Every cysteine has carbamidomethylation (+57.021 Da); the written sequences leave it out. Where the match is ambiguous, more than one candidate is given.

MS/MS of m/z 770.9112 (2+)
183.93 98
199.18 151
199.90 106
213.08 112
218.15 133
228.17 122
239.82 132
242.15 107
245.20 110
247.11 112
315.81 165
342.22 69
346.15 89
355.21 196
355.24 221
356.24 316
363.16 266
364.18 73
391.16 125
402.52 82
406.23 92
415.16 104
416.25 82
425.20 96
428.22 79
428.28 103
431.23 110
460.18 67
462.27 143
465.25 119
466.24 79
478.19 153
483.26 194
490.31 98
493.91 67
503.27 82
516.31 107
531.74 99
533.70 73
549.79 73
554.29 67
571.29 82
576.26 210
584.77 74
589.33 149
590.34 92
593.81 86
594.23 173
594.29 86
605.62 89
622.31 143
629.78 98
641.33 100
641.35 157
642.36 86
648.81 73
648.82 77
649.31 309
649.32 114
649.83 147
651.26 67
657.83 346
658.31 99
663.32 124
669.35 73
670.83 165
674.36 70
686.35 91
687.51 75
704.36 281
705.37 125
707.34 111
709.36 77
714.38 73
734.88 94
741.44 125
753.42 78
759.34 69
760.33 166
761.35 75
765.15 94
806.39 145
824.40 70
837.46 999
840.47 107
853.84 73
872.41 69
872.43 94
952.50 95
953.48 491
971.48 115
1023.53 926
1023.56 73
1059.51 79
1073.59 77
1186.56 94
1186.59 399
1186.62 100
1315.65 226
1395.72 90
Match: LLQYADPVSAQHAK
Estimated probability: 99%
Mods: none
Error: +2.1 ppm
Intensity explained: 41%
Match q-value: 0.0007
Species: Homo sapiens
Cleavage: one end was not made by the enzyme
Annotation: 199.18 (a2) | 218.15 (y2) | 355.21 (y3) | 355.24 (b3) | 363.16 (internal-QYA) | 466.24 (y4-NH3) | 478.19 (internal-QYAD) | 483.26 (y4) | 589.33 (b5) | 641.35 (y6) | 648.82 (y12-H2O++) | 649.31 (y12-NH3++) | 649.32 (y12-H2O++ 13C) | 649.83 (y12-H2O++ 13C2) | 657.83 (y12++) | 686.35 (b6-H2O) | 704.36 (b6) | 705.37 (y13-H2O++) | 837.46 (y8) | 952.50 (y9) | 1023.53 (y10) | 1186.59 (y11) | 1186.62 (b11)

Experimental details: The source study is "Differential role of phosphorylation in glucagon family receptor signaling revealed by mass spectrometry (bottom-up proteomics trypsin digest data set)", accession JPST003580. The sample was obtained from Homo sapiens. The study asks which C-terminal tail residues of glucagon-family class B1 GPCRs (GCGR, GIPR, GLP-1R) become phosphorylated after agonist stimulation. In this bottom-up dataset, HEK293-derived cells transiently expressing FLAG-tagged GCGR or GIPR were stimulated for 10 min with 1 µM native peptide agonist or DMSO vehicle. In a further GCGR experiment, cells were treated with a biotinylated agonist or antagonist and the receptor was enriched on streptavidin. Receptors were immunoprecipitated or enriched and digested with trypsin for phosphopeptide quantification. The sample: strain: FreeStyle 293-F; material: cells; treatment: biotinylated GCGR antagonist; dose: 1 µM; time: 10 min. Cleavage enzyme: trypsin.